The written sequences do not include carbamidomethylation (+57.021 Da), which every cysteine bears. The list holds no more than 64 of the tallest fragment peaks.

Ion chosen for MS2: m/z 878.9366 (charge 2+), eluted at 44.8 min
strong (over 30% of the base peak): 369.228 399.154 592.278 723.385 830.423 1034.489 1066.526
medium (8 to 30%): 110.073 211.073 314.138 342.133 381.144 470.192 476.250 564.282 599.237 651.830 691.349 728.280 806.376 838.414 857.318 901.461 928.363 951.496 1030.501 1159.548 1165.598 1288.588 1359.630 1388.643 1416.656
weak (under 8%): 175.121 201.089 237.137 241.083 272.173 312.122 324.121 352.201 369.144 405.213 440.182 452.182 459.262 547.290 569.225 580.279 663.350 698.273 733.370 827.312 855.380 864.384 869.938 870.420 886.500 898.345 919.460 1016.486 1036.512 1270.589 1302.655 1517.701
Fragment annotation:
- 175.121: y1 +R
- 272.173: y2 +P
- 369.228: y3 +P
- 723.385: y6 +PQE
- 838.414: y7 +D
- 951.496: y8 +L
- 476.250: y8^2
- 1066.526: y9 +D
- 1165.598: y10 +V
- 1302.655: y11 +H
- 651.830: y11^2
- 592.278: b5
- 691.349: b6 +V
- 806.376: b7 +D
- 919.460: b8 +L
- 1034.489: b9 +D
- 1388.643: b12 +PQE
- 352.201: y3-17
- 1016.486: b9-18
- 564.282: a5
- 663.350: a6
- 869.938: p-18^2
- 870.420: p-17^2
- 237.137: internal HV
- 470.192: internal DPQE
- 110.073: H immonium
Assignment: [Gln->pyro-Glu]-QTLEHVDLDPQEPPR - 90% or [Gln->pyro-Glu]-QTELHVDLDPQEPPR - 10%
The peaks leave doubt about the order of one residue pair.
Chemical formula: C76H117N21O27
Explained intensity: 52%
Backbone bonds with an ion: 9 of 14
Protein: Malonyl-CoA-acyl carrier protein transacylase, mitochondrial (MCAT, Q8IVS2)
Protein's organism: Homo sapiens
Residues the ladder does not order: Q1-E4, P10-E12

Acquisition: Material from Homo sapiens was analysed. The fragments were produced by HCD.